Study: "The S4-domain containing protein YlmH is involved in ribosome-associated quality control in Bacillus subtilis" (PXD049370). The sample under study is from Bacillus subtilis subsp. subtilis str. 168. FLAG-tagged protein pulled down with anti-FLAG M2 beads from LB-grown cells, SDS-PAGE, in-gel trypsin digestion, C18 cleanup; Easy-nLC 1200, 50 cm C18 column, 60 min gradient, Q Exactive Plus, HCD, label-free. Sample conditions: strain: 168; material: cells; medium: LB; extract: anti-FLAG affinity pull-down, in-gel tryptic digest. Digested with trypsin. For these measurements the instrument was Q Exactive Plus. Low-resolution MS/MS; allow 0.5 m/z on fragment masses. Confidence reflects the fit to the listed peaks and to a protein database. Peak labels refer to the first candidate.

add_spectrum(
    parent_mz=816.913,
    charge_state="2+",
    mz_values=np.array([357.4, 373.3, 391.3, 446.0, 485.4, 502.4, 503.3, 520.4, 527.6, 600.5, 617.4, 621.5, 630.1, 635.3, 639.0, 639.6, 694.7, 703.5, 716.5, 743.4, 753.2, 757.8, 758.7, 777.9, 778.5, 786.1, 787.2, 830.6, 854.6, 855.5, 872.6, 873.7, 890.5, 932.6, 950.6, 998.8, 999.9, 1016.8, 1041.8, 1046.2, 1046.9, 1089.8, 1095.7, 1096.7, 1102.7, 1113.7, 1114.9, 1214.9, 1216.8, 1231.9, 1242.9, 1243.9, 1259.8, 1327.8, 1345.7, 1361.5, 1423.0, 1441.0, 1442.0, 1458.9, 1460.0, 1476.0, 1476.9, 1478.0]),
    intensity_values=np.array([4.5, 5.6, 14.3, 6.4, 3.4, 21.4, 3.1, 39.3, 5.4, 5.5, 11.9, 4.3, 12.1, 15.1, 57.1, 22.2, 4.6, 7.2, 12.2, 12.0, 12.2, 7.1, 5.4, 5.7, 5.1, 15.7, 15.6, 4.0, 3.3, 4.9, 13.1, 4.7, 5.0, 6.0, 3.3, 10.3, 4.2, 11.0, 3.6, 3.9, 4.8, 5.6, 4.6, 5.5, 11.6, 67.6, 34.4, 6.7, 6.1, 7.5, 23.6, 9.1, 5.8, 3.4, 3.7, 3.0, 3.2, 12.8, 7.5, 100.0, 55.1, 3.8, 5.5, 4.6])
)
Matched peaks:
| m/z | ion |
|---|---|
| 357.4 | b3 |
| 373.3 | y3-H2O |
| 391.3 | y3 |
| 446.0 | y7 2+ |
| 502.4 | y4-H2O |
| 520.4 | y4 |
| 527.6 | b5 |
| 617.4 | y5-H2O |
| 630.1 | y11-H2O 2+ |
| 635.3 | y5 |
| 639.0 | y11 2+ |
| 703.5 | y12 2+ |
| 743.4 | b7 |
| 753.2 | y13 2+ |
| 872.6 | y7-H2O |
| 890.5 | y7 |
| 998.8 | b9 |
| 999.9 | b9 isotope |
| 1095.7 | b10-H2O |
| 1096.7 | b10-NH3 |
| 1113.7 | b10 |
| 1242.9 | b11 |
| 1243.9 | b11 isotope |
| 1259.8 | y11-NH3 |
| 1441.0 | b13-H2O |
| 1442.0 | b13-H2O isotope |
| 1458.9 | b13 |
| 1460.0 | b13 isotope |
Candidate peptides:
* KVEGISEVRDETDR (confidence 99%)
Modified residues: none; Formula: C66H113N21O27; Monoisotopic mass: 1631.8115 Da; Matched intensity: 68%; Backbone bonds with an ion: 9 of 13; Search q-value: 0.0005; Source protein: DNA topoisomerase 4 subunit A (parC, Q45066); Observed mass: 1631.811 Da